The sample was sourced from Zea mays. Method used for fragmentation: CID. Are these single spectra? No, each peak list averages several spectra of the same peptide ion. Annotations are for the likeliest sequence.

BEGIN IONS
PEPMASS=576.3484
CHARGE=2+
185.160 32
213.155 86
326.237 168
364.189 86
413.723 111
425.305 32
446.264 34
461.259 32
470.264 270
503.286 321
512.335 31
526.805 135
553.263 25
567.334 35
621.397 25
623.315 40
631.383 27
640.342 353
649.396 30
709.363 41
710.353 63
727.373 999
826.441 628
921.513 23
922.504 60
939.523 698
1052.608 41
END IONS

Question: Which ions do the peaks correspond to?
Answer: y4 = 446.26 | y5 = 503.29 | y6 = 640.34 | y7 = 727.37 | y7²⁺ = 364.19 | y8 = 826.44 | y8²⁺ = 413.72 | y9 = 939.52 | y9²⁺ = 470.26 | y10 = 1052.61 | y10²⁺ = 526.81 | b2 = 213.16 | b3 = 326.24 | b4 = 425.31 | b5 = 512.34 | b6 = 649.40 | y6-NH3 = 623.32 | y7-H2O = 709.36 | y9-H2O = 921.51 | y9-H2O²⁺ = 461.26 | b6-H2O = 631.38 | a2 = 185.16 | a6 = 621.40 | p-H2O²⁺ = 567.33

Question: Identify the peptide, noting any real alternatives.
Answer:
#1 VILVSHGGTIR 0.99

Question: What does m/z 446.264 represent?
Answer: Peak at m/z 446.264, assigned y4: the last 4 residues (GTIR), charge 1+.

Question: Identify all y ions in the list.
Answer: y4, y5, y6, y7, y8, y9 and y10.

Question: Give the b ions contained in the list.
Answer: b2, b3, b4, b5 and b6.